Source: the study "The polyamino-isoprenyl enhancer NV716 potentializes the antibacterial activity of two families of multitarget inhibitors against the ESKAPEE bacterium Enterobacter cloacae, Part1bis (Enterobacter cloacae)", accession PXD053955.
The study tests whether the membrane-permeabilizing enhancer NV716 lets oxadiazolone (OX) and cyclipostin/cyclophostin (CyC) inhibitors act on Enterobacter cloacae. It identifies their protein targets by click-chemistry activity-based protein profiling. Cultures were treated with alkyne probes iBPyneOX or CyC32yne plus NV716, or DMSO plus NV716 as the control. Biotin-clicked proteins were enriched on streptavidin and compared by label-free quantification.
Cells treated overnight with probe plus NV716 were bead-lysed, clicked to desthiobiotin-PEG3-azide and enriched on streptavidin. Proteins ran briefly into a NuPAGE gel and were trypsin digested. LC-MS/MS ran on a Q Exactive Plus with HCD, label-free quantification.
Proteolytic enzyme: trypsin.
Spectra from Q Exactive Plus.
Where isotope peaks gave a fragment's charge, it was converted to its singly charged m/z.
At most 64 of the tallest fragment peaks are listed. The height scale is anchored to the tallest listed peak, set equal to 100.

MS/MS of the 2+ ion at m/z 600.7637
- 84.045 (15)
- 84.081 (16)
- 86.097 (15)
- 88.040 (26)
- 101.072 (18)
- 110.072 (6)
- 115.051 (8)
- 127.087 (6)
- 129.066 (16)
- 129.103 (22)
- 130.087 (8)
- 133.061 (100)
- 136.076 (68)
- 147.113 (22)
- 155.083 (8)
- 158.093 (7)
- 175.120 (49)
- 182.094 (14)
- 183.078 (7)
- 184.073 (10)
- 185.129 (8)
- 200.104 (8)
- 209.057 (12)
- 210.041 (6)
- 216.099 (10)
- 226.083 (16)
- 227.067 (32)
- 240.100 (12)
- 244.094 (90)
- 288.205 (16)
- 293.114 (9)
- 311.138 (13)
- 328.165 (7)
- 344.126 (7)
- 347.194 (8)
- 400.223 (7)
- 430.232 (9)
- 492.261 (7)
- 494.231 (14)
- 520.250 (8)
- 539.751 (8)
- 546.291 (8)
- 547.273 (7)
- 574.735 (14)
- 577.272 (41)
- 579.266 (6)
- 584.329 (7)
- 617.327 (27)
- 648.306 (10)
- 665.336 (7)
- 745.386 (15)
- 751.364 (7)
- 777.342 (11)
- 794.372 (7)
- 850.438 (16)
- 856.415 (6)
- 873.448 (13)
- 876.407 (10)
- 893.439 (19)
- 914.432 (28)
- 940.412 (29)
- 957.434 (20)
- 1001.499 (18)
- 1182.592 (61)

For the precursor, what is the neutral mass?
That works out to 1199.513 Da: (m/z − 1.00728) × 2.

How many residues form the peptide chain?
9 residues long.

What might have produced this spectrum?
DQYEK(+43.01)M(+15.99)AEK, good, 90%

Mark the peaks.
  84.045 immonium E-H2O
  84.081 immonium K-NH3
  88.040 a1
  101.072 immonium Q
  129.103 y1-H2O
  130.087 y1-NH3
  136.076 immonium Y
  147.113 y1
  216.099 a2
  226.083 b2-H2O
  227.067 b2-NH3
  244.094 b2
  347.194 y3
  430.232 y4-CH4SO
  494.231 y4
  648.306 y5-NH3
  665.336 y5
  777.342 y6-NH3
  794.372 y6
  893.439 y7-CH4SO
  940.412 y7-NH3
  957.434 y7

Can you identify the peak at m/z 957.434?
The peak at m/z 957.434 belongs to y7, i.e. the last 7 residues (YEKMAEK), charge 1+.

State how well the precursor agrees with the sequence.
Against the calculated m/z of 600.7637, the error is 0.0 ppm.